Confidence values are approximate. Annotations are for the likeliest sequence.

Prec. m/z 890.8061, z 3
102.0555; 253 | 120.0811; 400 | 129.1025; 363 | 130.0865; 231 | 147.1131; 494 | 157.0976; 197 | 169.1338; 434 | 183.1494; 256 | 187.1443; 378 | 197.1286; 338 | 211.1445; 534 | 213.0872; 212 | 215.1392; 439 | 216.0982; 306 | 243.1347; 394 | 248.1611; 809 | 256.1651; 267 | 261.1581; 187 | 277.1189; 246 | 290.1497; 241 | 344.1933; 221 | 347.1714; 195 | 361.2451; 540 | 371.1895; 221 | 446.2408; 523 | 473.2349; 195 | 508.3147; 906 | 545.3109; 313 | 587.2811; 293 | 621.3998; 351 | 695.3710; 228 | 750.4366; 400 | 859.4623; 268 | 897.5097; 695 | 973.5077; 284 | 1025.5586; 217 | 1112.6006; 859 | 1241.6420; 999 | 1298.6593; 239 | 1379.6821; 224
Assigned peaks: imm. E 102.0555, imm. F 120.0811, a2 129.1025, y1-NH3 130.0865, y1 147.1131, b2 157.0976, TL-CO internal 187.1443, TL-H2O internal 197.1286, TL internal 215.1392, SQ internal 216.0982, LE internal 243.1347, y2 248.1611, b3 256.1651, IF internal 261.1581, FE internal 277.1189, VW[Trp->Kynurenin] internal 290.1497, GVW[Trp->Kynurenin] internal 347.1714, y3 361.2451, b4 446.2408, y4 508.3147, b5 545.3109, y5 621.3998, y6 750.4366, b9 859.4623, y7 897.5097, b11 973.5077, y8 1025.5586, y9 1112.6006, y10 1241.6420
Matches:
1. VGVW[Trp->Kynurenin]VGSGIGGLETLESQFEIFLTK 90%
Mods: oxidation to kynurenine on W4
Elemental formula: C123H192N28O38
Theoretical neutral mass: 2669.3952 Da
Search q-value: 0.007
Protein match: 3-oxoacyl-[acyl-carrier-protein] synthase 2 (fabF, O34340)
Protein's organism: Bacillus subtilis
Neutral mass: 2669.396 Da

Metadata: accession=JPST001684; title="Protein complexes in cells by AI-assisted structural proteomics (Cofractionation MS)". The material is from Bacillus subtilis subsp. subtilis str. 168. Sample details: strain: 168. The proteins had been digested by trypsin. The spectra were recorded on Q Exactive.